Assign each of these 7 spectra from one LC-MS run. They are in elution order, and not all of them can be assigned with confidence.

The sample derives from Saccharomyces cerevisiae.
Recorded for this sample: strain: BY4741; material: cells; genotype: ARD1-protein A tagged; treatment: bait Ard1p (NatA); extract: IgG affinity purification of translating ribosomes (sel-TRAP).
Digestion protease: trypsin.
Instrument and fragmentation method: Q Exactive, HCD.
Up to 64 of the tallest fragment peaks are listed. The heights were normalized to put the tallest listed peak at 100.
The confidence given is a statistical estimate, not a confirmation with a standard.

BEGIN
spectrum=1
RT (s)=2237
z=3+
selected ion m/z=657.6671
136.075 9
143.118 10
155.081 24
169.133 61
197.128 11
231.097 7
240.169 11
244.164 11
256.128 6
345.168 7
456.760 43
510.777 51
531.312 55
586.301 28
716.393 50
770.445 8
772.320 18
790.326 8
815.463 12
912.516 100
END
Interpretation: EESSQQTPGIPVGQPSLSK via the M+2 peak - uncertain; EESSQQTPGIPVGQPSISK via the M+2 peak - uncertain
Neutral mass: 1969.979 Da (M+2 peak)
Marked peaks, taking the likeliest candidate: 531.312: y5 | 716.393: y7 | 815.463: y8 | 912.516: y9 | 456.760: y9++ | 790.326: b7 | 772.320: b7-H2O | 231.097: a2 | 155.081: internal PG | 169.133: internal PV-CO | 197.128: internal PV | 256.128: internal TPG

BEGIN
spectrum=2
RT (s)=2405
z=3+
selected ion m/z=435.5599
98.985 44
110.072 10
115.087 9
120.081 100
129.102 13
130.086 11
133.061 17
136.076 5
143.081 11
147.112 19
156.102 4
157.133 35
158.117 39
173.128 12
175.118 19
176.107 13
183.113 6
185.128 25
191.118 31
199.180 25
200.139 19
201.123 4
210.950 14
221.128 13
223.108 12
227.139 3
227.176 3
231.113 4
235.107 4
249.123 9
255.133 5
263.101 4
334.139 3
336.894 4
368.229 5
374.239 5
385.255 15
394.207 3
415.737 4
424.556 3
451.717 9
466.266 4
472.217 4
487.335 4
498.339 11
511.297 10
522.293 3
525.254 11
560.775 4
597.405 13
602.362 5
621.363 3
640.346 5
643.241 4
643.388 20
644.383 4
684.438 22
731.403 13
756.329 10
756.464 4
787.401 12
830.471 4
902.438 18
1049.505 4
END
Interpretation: LAAFDFEHNIK - secure
Calculated mass: 1303.6561 Da
Mass error: +1.4 ppm
Neutral mass: 1303.658 Da
Marked peaks: 147.112: y1 | 374.239: y3 | 511.297: y4 | 640.346: y5 | 787.401: y6 | 394.207: y6++ | 902.438: y7 | 451.717: y7++ | 1049.505: y8 | 525.254: y8++ | 560.775: y9++ | 185.128: b2 | 129.102: y1-H2O | 130.086: y1-NH3 | 157.133: a2 | 334.139: internal AFD | 110.072: imm. H | 120.081: imm. F

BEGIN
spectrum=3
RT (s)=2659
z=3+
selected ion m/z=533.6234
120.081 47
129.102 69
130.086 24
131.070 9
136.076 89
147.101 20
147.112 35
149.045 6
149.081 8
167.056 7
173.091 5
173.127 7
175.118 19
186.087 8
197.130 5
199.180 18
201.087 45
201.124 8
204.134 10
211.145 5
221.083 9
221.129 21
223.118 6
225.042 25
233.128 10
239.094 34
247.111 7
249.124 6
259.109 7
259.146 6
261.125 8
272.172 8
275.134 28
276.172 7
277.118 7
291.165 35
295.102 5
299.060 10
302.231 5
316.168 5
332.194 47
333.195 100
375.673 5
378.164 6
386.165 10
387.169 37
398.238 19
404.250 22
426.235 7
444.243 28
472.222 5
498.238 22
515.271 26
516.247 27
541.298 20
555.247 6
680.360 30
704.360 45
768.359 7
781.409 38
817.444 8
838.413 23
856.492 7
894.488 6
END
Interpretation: KTVDPYLTFELSGK via the M+1 peak - secure
Calculated mass: 1596.8399 Da
Neutral mass: 1597.848 Da (M+1 peak)
Marked peaks: 147.112: y1 | 204.134: y2 | 291.165: y3 | 404.250: y4 | 680.360: y6 | 781.409: y7 | 894.488: y8 | 444.243: b4 | 541.298: b5 | 704.360: b6 | 817.444: b7 | 129.102: y1-H2O | 130.086: y1-NH3 | 426.235: b4-H2O | 378.164: internal TFE | 120.081: imm. F | 136.076: imm. Y

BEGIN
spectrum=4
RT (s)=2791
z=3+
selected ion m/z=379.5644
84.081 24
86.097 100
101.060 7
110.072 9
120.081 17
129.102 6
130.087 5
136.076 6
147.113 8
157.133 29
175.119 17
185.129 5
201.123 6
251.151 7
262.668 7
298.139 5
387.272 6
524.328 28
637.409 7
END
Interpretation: ALDSILHIVR - secure
Calculated mass: 1135.6713 Da
Mass error: +0.0 ppm
Neutral mass: 1135.671 Da
Marked peaks: 175.119: y1 | 387.272: y3 | 524.328: y4 | 262.668: y4++ | 637.409: y5 | 185.129: b2 | 157.133: a2 | 201.123: internal SI | 251.151: internal LH | 86.097: imm. L/I | 110.072: imm. H

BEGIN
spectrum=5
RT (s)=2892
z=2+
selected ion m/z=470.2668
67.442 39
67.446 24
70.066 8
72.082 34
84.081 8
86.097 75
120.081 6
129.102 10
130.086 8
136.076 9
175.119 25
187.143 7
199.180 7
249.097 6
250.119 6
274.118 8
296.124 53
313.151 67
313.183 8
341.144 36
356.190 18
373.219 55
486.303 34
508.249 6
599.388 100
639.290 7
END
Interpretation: NPEITIPR - outside chance
Neutral mass: 938.519 Da
Marked peaks: 175.119: y1 | 486.303: y4 | 599.388: y5 | 341.144: b3 | 313.151: a3 | 70.066: imm. P | 86.097: imm. L/I

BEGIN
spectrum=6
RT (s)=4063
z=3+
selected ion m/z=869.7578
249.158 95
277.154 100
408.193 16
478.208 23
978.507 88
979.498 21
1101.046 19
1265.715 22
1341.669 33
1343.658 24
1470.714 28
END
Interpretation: LYMIDVSQSVEPEHPMSLDFLR via the M+1 peak - uncertain
Neutral mass: 2606.252 Da (M+1 peak)
Marked peaks: 978.507: y8 | 1341.669: y11 | 1470.714: y12 | 277.154: b2 | 408.193: b3 | 249.158: a2

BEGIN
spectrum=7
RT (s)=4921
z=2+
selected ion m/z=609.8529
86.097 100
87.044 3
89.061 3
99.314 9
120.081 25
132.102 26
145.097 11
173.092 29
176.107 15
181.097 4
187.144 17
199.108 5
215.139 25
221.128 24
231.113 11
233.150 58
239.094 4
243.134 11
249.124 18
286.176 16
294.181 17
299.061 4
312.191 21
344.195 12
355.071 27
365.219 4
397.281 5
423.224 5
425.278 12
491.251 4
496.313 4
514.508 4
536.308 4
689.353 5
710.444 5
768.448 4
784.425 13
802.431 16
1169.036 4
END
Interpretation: FTLEPTLIATL - secure
Calculated mass: 1217.6907 Da
Mass error: +0.4 ppm
Neutral mass: 1217.691 Da
Marked peaks: 132.102: y1 | 233.150: y2 | 249.124: b2 | 491.251: b4 | 689.353: b6 | 802.431: b7 | 215.139: y2-H2O | 286.176: y3-H2O | 710.444: y7-H2O | 231.113: b2-H2O | 344.195: b3-H2O | 784.425: b7-H2O | 221.128: a2 | 145.097: internal AT-CO | 173.092: internal AT | 181.097: internal PT-H2O | 199.108: internal PT | 243.134: internal LE | 294.181: internal PTL-H2O | 312.191: internal PTL | 425.278: internal PTLI | 496.313: internal PTLIA | 86.097: imm. L/I | 120.081: imm. F